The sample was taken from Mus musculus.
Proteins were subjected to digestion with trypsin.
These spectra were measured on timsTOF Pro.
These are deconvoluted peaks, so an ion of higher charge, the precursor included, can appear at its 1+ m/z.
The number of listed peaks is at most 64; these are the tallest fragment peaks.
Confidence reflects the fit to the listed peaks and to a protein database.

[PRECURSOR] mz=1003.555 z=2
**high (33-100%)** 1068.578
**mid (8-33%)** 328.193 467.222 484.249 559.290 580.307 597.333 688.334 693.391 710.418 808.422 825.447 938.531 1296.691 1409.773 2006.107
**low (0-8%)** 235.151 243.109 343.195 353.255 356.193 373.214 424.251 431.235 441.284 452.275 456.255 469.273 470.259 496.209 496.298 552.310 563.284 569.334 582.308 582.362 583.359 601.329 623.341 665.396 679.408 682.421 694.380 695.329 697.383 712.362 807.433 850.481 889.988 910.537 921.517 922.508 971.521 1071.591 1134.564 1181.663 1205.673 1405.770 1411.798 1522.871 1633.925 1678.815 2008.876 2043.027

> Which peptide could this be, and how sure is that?
1. GANIQLLDLPGIIEGAAQGR	99%

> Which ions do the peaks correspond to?
431.24 y4; 559.29 y6; 688.33 y7; 971.52 y10; 1068.58 y11; 1181.66 y12; 1296.69 y13; 1409.77 y14; 1522.87 y15; 243.11 b3; 356.19 b4; 484.25 b5; 597.33 b6; 710.42 b7; 825.45 b8; 938.53 b9; 1205.67 b12; 467.22 b5-NH3; 580.31 b6-NH3; 693.39 b7-NH3; 807.43 b8-H2O; 808.42 b8-NH3; 456.26 a5; 682.42 a7; 910.54 a9; 2006.11 parent; 469.27 NIQL internal; 470.26 QLLD internal